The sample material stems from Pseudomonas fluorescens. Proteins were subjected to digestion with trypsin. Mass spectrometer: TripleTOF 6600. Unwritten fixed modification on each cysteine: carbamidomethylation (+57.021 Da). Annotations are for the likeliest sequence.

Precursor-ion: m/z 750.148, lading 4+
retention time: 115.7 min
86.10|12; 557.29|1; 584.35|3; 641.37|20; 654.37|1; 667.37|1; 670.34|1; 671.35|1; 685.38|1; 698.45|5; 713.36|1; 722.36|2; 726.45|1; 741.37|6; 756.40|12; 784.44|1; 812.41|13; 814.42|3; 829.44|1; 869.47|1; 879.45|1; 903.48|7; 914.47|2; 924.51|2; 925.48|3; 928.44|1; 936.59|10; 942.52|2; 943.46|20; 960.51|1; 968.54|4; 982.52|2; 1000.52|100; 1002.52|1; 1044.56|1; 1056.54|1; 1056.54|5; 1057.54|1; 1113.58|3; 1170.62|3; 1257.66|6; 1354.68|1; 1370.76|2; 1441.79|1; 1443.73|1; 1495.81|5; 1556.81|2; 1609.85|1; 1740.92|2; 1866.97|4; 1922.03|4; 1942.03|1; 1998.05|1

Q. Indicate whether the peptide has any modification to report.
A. No, none.

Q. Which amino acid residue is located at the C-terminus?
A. Arginine (R).

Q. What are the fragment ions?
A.
mz,ion
584.35,y6
641.37,y7 +G
756.40,y8 +D
903.48,y9 +F
1000.52,y10 +P
1170.62,y12 +GI
1257.66,y13 +S
1370.76,y14 +I
1441.79,y15 +A
1942.03,y21
670.34,b6
741.37,b7 +A
812.41,b8 +A
943.46,b9 +M
1056.54,b10 +I
1113.58,b11 +G
557.29,b11^2+
1443.73,b15
722.36,b15^2+
1556.81,b16 +L
814.42,b17^2+ +A
1740.92,b18 +I
914.47,b19^2+ +S
1998.05,b21 +GI
982.52,y10-18
1354.68,b14-18
713.36,b15-18^2+
1609.85,b17-18
1866.97,b20-18
86.10,immonium L/I
1057.54,b10 isotope

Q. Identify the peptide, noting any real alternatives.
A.
- KTDPDIAAMIGTSAALAISGIPFDGPIGAAR (99%)

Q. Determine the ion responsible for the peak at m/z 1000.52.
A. m/z 1000.52 is y10: the last 10 residues (PFDGPIGAAR), charge 1+.